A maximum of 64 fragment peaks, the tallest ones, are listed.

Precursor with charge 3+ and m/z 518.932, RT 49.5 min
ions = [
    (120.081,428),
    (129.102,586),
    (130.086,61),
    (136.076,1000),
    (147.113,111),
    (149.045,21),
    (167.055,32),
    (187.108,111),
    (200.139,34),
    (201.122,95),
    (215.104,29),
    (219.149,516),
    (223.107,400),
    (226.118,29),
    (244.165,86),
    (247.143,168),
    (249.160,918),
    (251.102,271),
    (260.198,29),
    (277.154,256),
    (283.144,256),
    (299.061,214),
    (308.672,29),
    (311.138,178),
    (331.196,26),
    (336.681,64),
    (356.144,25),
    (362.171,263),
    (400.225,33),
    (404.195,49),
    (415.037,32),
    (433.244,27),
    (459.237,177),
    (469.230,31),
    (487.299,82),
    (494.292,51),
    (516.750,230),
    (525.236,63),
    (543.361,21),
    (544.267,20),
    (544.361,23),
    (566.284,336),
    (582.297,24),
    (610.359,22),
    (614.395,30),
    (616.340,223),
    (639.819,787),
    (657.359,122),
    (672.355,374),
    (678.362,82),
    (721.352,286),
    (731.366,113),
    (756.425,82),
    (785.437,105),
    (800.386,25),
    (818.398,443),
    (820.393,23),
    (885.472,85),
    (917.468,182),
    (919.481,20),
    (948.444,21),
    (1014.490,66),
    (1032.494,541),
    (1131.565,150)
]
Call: IYFVDVSDERSPK
Probability correct: 99%
Modifications: none
Theoretical neutral mass: 1553.7726 Da
Share of listed intensity explained: 78%
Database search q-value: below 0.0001
Observed mass: 1553.774 Da
Peak assignments: y1 = 147.113, y2 = 244.165, y3 = 331.196, y4 = 487.299, y5 = 616.340, y5++ = 308.672, y6 = 731.366, y7 = 818.398, y8 = 917.468, y8++ = 459.237, y9 = 1032.494, y9++ = 516.750, y10 = 1131.565, y10++ = 566.284, y11++ = 639.819, y12++ = 721.352, b2 = 277.154, y1-H2O = 129.102, y1-NH3 = 130.086, y7-H2O = 800.386, y9-H2O = 1014.490, a2 = 249.160, internal VS = 187.108, internal VD = 215.104, internal FV-CO = 219.149, internal FV = 247.143, internal YF-CO = 283.144, internal YF = 311.138, internal FVD = 362.171, internal YFVD = 525.236, imm. F = 120.081, imm. Y = 136.076

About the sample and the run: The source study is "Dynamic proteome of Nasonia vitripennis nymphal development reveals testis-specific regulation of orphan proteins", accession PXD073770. The biological source of the sample is Nasonia vitripennis. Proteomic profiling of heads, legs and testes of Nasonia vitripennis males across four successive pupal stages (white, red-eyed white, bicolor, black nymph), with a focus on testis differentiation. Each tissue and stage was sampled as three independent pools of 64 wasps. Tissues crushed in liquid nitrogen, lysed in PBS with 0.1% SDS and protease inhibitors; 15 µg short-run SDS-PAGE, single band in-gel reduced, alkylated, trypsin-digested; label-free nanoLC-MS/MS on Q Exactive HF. The digest was prepared with trypsin. Spectra were acquired on Q Exactive HF.